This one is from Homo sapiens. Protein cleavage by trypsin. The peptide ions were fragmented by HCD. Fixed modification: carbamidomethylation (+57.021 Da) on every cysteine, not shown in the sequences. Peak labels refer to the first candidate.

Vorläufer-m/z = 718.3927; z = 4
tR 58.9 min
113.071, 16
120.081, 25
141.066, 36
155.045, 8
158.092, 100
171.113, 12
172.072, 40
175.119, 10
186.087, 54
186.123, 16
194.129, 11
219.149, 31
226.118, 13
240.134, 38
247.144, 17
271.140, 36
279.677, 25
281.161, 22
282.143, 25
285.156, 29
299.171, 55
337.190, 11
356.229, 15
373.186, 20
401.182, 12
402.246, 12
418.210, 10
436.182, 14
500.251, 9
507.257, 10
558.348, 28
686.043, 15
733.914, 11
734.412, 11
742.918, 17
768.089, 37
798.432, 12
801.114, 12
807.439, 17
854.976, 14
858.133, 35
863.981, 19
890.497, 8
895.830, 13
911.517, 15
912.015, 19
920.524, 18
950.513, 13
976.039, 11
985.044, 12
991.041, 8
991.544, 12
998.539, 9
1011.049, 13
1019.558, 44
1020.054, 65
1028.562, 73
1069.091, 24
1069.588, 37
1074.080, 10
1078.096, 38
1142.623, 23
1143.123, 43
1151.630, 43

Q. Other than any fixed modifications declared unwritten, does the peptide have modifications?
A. No, none to report.

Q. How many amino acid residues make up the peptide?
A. Residues: 25.

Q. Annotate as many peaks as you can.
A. a2 (158.092), y17²⁺ (1028.562), y17-NH3²⁺ (1020.054), b3 (299.171), b2 (186.087), y17-H2O²⁺ (1019.558), y19²⁺ (1151.630), y19-NH3²⁺ (1143.123), GN internal (172.072), y18²⁺ (1078.096), y18-NH3²⁺ (1069.588), y19³⁺ (768.089), GNV internal (271.140), y22³⁺ (858.133), VF-CO internal (219.149), LGN internal (285.156), y4 (558.348), immonium F (120.081), y4²⁺ (279.677), b3-NH3 (282.143), y18-H2O²⁺ (1069.091), y19-H2O²⁺ (1142.623), b3-H2O (281.161), y15-NH3²⁺ (912.015), y14²⁺ (863.981), y15²⁺ (920.524), y13²⁺ (807.439), y12²⁺ (742.918), VF internal (247.144), y17³⁺ (686.043), y15-H2O²⁺ (911.517), y14-H2O²⁺ (854.976), y23³⁺ (895.830), LG internal (171.113), y16²⁺ (985.044), y13-H2O²⁺ (798.432), y3 (402.246), y20³⁺ (801.114), y16-H2O²⁺ (976.039), y12-NH3²⁺ (734.412), y12-H2O²⁺ (733.914), y5²⁺ (337.190), GNVF internal (418.210), y1 (175.119)

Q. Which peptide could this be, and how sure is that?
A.
1. NALGNVFVSELLETLAQLREDRQVR (prob. 99%)